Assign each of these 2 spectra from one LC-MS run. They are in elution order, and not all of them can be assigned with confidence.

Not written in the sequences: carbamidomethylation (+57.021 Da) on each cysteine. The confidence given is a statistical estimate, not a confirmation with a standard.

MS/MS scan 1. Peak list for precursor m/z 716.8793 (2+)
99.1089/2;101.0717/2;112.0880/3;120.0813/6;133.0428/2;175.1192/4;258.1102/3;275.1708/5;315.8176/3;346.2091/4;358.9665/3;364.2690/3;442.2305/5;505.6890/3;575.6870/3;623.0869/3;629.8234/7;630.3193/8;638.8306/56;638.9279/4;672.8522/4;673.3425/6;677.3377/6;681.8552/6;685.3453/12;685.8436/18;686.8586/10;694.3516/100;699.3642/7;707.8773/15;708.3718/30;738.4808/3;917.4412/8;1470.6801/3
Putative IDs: none found

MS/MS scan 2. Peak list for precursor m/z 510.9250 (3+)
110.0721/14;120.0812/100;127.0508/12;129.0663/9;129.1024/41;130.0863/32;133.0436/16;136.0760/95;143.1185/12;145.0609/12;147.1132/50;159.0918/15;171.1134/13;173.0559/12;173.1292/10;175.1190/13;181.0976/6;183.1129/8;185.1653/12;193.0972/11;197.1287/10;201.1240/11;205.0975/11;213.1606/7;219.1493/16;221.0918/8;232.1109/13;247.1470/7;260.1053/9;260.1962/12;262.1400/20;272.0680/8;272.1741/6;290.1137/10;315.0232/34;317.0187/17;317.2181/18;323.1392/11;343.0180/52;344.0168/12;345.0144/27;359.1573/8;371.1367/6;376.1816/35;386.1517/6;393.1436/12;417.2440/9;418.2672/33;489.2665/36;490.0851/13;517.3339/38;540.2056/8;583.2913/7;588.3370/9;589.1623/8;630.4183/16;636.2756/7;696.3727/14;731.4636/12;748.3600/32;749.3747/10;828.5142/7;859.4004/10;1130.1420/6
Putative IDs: unidentified

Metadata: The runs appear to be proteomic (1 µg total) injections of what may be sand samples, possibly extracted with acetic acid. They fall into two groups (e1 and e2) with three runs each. The enzyme used for digestion was trypsin. Fragmentation used: HCD.